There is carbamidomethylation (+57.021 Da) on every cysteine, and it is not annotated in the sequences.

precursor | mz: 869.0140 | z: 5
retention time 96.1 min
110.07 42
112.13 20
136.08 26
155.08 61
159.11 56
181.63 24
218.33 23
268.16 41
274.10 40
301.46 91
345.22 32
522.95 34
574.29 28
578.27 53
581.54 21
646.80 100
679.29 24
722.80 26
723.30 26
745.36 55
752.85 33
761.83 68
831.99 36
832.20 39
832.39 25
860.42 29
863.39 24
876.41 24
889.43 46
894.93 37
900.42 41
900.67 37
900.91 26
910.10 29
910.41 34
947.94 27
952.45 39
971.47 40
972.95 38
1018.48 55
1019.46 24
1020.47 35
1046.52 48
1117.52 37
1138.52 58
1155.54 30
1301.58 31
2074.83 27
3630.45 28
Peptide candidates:
1. SVPGITSTPHSLDHPSPFYSPPHN[+0.9840]GLLPDHHESLDNDVAR: 55%
2. something unlisted: 45%
Observed mass: 4340.034 Da
Peak labels:
646.80  y11++
155.08  internal PG
1138.52  y10-NH3
159.11  a2
745.36  y20+++
1018.48  y9
578.27  y10++
1046.52  b11-H2O
889.43  y8
110.07  Imm-H
268.16  internal PGI
971.47  y26+++
1117.52  y20++
1020.47  y18++
752.85  y13++
345.22  y3
1155.54  y10
910.10  y24+++
574.29  y5
136.08  Imm-Y

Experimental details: The sample analysed here came from Sus scrofa domesticus. Proteolytic enzyme: trypsin. The mass spectrometer used was Q Exactive HF, with HCD as the fragmentation method.